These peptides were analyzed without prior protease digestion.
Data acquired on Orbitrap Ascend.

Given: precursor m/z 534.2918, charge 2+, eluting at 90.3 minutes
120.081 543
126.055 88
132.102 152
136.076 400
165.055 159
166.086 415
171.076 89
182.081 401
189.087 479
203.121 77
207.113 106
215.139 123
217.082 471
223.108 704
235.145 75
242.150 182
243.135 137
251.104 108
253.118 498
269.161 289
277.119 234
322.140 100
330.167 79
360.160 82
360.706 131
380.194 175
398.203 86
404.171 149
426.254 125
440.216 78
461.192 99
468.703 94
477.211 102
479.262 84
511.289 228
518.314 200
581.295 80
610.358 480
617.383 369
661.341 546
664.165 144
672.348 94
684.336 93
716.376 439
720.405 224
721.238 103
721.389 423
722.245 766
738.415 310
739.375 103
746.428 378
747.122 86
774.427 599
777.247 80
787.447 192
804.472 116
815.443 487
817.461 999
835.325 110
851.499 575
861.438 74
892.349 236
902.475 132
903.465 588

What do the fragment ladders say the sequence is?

The precursor's neutral mass is 1066.569 Da, given m/z 534.2918 and charge 2+.

Reading from the C-terminal end, the y series starts at water plus a proton (19.018):
y1 132.102: +113.084 = L/I
y2 269.161: +137.059 = H
y3 398.203: +129.042 = E
y4 511.289: +113.086 = L/I
y5 610.358: +99.069 = V
y6 738.415: +128.057 = Q
y7 851.499: +113.084 = L/I
What remains between the final y ion and the whole peptide (MH+)? 216.08 = maybe C + L/I, or D + T, or E + S; order not shown

b series, reading in from the N-terminus, initial value a proton (1.007):
b2 217.082: +216.075 = maybe C + L/I, or D + T, or E + S; order not shown
b3 330.167: +113.085 = L/I

These steps get as far as [gap 216.075]LQVLEHL, leaving the gaps open. Any L could be I.

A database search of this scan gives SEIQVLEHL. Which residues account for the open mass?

216.075 Da is SE, whose residues add up to 216.075.
Calculated mass 1066.566 Da; observed 1066.569 Da.

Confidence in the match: 0.99
Labelled peaks:
* 132.102 = y(1)
* 189.087 = a(2)
* 217.082 = b(2)
* 269.161 = y(2)
* 330.167 = b(3)
* 360.706 = y(6)-H2O(2+)
* 380.194 = y(3)-H2O
* 398.203 = y(3)
* 426.254 = y(7)(2+)
* 440.216 = b(4)-H2O
* 479.262 = internal VLEH
* 511.289 = y(4)
* 610.358 = y(5)
* 720.405 = y(6)-H2O
* 721.389 = y(6)-NH3
* 738.415 = y(6)
* 851.499 = y(7)